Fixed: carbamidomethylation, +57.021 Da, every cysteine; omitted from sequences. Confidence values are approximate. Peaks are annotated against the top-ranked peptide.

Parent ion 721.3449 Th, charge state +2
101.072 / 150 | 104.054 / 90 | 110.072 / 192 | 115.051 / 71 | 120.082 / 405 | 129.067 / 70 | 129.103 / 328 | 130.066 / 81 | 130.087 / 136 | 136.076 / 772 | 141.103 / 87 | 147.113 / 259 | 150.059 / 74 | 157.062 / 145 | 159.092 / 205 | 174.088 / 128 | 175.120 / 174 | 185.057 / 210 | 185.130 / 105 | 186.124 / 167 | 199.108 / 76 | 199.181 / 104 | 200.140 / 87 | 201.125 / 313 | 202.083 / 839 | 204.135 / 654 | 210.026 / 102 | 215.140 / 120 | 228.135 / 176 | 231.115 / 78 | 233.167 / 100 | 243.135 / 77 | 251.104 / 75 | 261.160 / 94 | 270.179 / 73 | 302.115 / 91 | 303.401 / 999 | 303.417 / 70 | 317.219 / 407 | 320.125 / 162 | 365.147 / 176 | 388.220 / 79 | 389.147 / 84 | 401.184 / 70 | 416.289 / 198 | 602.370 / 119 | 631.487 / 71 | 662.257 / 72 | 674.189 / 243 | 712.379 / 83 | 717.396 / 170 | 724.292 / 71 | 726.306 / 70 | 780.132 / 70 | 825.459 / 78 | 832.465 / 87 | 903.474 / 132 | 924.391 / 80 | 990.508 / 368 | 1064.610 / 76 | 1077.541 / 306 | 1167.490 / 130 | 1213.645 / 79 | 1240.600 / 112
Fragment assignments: 129.103 y1-H2O; 130.087 y1-NH3; 136.076 imm Y; 147.113 y1; 159.092 imm W; 174.088 a2; 185.057 b2-NH3; 186.124 y2-H2O; 202.083 b2; 204.135 y2; 251.104 int. YS; 302.115 int. WD; 317.219 y3; 365.147 b3; 389.147 int. SWD; 401.184 int. DWV; 416.289 y4; 602.370 y5; 717.396 y6; 903.474 y7; 990.508 y8; 1077.541 y9; 1240.600 y10
Best match: SNYSSWDWVIGK (almost certain)
Theoretical neutral mass: 1440.6674 Da
Mass error: +5.5 ppm
Matched intensity: 52%
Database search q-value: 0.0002
Source protein: LD05679p (Lipt1, Q8SX78)
Protein's organism: Drosophila melanogaster
Residues the ladder does not order: S1-N2

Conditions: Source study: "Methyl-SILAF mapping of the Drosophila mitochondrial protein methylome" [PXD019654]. Material from Drosophila melanogaster was analysed. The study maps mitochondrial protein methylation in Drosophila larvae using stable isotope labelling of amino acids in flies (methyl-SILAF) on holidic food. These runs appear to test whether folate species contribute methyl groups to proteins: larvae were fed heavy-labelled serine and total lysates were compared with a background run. Protease for the digest: trypsin. MS2 fragmentation method: HCD.